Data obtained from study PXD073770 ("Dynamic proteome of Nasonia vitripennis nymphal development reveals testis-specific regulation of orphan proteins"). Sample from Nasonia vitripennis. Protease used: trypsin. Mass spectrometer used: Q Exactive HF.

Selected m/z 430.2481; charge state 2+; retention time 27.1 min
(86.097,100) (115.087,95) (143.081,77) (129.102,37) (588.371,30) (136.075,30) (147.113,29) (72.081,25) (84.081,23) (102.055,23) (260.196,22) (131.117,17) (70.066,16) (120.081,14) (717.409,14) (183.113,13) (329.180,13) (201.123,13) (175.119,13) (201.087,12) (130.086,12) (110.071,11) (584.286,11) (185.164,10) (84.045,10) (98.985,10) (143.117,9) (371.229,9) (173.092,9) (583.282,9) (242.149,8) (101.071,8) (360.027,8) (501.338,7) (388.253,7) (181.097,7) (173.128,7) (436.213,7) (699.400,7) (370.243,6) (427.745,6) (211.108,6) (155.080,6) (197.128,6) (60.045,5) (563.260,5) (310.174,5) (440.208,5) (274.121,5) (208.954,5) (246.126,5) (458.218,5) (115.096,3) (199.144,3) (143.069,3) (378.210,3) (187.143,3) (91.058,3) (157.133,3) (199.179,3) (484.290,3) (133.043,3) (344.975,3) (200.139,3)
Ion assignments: imm. L/I (86.097), a2 (115.087), b2 (143.081), y1-18 (129.102), y5 (588.371), y1 (147.113), imm. K-17 (84.081), imm. E (102.055), y2 (260.196), y6 (717.409), int. SL-18 (183.113), int. SLQ (329.180), int. SL (201.123), int. AE (201.087), y1-17 (130.086), imm. E-18 (84.045), y3-17 (371.229), int. AE-28 (173.092), int. LQ (242.149), imm. Q (101.071), y4 (501.338), y3 (388.253), int. SL-28 (173.128), y6-18 (699.400), y3-18 (370.243), imm. S (60.045)
Match: AAESLQIK (high, 99%)
Mods: none
Calculated mass: 858.4811 Da
Bond coverage: 6 of 7
Precursor neutral mass: 858.482 Da
Residues the ladder does not order: none